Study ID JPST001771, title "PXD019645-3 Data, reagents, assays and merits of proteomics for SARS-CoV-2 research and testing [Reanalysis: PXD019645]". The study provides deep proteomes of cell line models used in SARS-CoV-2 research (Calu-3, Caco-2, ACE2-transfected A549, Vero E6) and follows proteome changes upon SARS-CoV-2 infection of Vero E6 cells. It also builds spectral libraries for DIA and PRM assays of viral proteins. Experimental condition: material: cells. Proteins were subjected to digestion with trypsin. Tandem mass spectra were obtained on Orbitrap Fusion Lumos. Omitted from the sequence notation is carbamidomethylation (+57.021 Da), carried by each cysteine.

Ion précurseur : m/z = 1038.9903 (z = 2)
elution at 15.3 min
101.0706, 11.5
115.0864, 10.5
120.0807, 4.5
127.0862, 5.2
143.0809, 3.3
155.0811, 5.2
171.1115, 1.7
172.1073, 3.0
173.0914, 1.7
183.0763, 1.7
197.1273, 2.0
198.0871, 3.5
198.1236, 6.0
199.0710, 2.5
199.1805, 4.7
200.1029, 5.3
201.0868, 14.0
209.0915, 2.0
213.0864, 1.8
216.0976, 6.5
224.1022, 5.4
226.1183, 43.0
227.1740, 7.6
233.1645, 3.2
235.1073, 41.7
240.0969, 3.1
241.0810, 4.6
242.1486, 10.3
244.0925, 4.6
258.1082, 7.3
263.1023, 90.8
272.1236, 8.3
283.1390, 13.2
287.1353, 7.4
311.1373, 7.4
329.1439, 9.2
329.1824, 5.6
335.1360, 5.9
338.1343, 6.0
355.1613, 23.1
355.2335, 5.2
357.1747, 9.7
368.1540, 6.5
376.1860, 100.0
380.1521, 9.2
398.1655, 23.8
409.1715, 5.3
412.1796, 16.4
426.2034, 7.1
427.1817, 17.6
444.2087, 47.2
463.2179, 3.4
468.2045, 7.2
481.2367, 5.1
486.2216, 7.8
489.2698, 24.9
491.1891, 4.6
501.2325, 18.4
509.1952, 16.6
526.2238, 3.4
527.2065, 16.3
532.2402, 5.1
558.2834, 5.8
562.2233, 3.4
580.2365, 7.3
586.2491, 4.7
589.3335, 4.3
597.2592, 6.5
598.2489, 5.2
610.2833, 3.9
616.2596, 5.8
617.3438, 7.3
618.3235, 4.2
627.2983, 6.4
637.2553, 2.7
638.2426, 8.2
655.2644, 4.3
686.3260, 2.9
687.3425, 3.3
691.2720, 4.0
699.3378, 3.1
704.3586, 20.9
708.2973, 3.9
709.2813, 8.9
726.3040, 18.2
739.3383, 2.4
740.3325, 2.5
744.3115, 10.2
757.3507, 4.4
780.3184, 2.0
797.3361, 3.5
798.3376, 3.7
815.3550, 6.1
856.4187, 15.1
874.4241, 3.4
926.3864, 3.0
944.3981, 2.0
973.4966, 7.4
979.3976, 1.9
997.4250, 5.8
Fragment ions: y4 = 444.2087, y5 +G = 501.2325, y6 +D = 616.2596, y7 +Q = 744.3115, y8 +A = 815.3550, y9 +E = 944.3981, b2 +DF = 263.1023, b3 +L = 376.1860, b4 +L = 489.2698, b6 +QS = 704.3586, y2-H2O = 201.0868, y3-H2O = 329.1439, y4-H2O = 426.2034, y4-NH3 = 427.1817, y6-H2O = 598.2489, y7-H2O = 726.3040, y8-H2O = 797.3361, y8-NH3 = 798.3376, y9-H2O = 926.3864, y10-H2O = 997.4250, b6-NH3 = 687.3425, b8-H2O = 874.4241, b9-H2O = 973.4966, a2 = 235.1073, int(AA-CO) = 115.0864, int(GP-CO) = 127.0862, int(AA) = 143.0809, int(GP) = 155.0811, int(VA) = 171.1115, int(AQ-CO) = 172.1073, int(QS-H2O) = 198.0871, int(PQ-CO) = 198.1236, int(LL-CO) = 199.1805, int(AQ) = 200.1029, int(QS) = 216.0976, int(PQ) = 226.1183, int(LL) = 227.1740, int(QE-H2O) = 240.0969, int(LQ) = 242.1486, int(QD) = 244.0925, int(QE) = 258.1082, int(AAE) = 272.1236, int(GPQ) = 283.1390, int(LQS) = 329.1824, int(PQE) = 355.1613, int(LLQ) = 355.2335, int(QDGP) = 398.1655, int(GPQE) = 412.1796, imm Q = 101.0706, imm F = 120.0807
Best candidate: DFLLQSSTVAAEAQDGPQEA
Assignment confidence: 99%
Alternative assignments: none found
Modified residues: none
Chemical formula: C88H137N23O35
Calculated mass: 2075.9647 Da
Precursor mass error: +0.6 ppm
Intensity explained: 72%
Bonds covered: 10 of 19
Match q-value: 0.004
Measured neutral mass: 2075.966 Da
Residues the ladder does not order: D1-F2, Q5-S6, S7-A11, P17-A20